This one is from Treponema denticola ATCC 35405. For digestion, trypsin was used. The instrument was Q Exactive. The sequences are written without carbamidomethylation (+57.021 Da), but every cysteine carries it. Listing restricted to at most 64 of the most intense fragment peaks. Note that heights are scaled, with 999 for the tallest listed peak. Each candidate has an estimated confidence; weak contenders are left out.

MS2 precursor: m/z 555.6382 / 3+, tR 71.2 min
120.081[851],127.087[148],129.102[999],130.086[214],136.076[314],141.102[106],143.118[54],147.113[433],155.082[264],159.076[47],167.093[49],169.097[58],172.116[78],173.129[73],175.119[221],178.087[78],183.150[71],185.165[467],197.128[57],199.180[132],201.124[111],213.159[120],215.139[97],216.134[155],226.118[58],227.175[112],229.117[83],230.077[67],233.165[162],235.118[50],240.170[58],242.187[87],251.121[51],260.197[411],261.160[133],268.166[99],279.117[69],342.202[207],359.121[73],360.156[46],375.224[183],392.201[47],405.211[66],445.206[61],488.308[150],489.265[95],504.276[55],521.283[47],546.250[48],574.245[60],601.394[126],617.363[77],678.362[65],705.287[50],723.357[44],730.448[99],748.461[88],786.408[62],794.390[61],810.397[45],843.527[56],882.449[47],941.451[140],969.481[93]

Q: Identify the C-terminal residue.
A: That is lysine (K).

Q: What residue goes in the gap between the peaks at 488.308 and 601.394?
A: With a residue mass of 113.084, leucine or isoleucine (L/I) matches the gap of 113.086.

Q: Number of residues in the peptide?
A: Length: 14 residues.

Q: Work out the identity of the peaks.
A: [(147.113, "y1"), (260.197, "y2"), (375.224, "y3"), (488.308, "y4"), (601.394, "y5"), (748.461, "y6"), (213.159, "b2"), (129.102, "y1-H2O"), (130.086, "y1-NH3"), (242.187, "y2-H2O"), (730.448, "y6-H2O"), (185.165, "a2"), (342.202, "int(LID)"), (359.121, "int(NDE)"), (392.201, "int(MFL)"), (445.206, "int(SKND)"), (120.081, "Imm-F")]

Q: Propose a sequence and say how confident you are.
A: {"LVSKNDEMFLIDIK": "99%"}